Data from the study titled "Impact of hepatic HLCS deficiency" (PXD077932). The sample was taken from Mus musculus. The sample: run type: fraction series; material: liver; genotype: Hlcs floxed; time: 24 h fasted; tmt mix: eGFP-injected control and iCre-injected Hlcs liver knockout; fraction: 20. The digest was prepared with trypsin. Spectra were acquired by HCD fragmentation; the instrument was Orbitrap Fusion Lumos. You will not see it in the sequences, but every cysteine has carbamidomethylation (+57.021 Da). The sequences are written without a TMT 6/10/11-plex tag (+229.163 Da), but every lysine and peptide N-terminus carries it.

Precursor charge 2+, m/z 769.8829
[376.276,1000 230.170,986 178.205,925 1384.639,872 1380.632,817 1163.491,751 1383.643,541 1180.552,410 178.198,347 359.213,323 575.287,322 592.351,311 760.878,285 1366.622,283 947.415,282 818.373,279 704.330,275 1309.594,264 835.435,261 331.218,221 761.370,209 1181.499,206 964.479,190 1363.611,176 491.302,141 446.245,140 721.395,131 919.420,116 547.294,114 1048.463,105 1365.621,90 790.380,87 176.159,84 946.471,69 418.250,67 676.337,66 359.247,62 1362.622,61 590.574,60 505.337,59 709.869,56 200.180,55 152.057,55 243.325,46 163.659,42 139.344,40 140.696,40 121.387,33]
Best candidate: ESEENETDK
Assignment confidence: 0.99
Calculated mass: 1537.7513 Da; Mass error: -0.1 ppm; Cleavages seen: 8 of 8; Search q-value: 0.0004; Source protein: 17S U2 SnRNP complex component HTATSF1 (Htatsf1, Q8BGC0); Species: Mus musculus
Identified fragments: 230.170 (whole tag) | 331.218 (a1) | 359.213 (b1) | 359.247 (y1-NH3) | 376.276 (y1) | 418.250 (a2) | 446.245 (b2) | 491.302 (y2) | 547.294 (a3) | 575.287 (b3) | 592.351 (y3) | 676.337 (a4) | 704.330 (b4) | 721.395 (y4) | 760.878 (precursor-H2O(2+)) | 761.370 (precursor-NH3(2+)) | 790.380 (a5) | 818.373 (b5) | 835.435 (y5) | 919.420 (a6) | 946.471 (y6-H2O) | 947.415 (b6) | 964.479 (y6) | 1048.463 (b7) | 1163.491 (b8) | 1180.552 (y8)